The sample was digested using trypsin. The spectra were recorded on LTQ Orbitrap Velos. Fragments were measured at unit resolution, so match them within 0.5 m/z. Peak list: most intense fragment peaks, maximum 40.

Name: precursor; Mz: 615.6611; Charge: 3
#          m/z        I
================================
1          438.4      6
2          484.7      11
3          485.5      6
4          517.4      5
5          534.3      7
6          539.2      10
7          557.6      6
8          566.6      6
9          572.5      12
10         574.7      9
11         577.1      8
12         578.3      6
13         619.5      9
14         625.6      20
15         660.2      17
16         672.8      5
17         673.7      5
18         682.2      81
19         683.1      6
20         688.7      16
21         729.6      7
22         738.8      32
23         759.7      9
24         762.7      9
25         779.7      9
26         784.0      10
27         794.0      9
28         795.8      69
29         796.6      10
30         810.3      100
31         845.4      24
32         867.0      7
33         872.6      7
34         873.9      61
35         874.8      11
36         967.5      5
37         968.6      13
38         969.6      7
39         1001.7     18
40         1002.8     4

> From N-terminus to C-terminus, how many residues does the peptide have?
It contains 16 residues.

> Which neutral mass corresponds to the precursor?
Neutral mass: 1843.961 Da; formula: (m/z − 1.00728) × 3.

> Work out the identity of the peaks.
517.4: y4
574.7: y9²⁺
625.6: y10²⁺ +T
682.2: y11²⁺ +L
738.8: y12²⁺ +I
795.8: y13²⁺ +N
845.4: y14²⁺ +V
873.9: y15²⁺ +G

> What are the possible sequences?
VGVNILTC(cam)DNEIELKK
Confidence: strong

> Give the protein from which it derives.
Antizyme inhibitor 1 (AZIN1, O14977), residues 126 to 141.

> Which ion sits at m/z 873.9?
The peak at m/z 873.9 comes from y15²⁺, that is, the last 15 residues (GVNILTCDNEIELKK), charge 2+.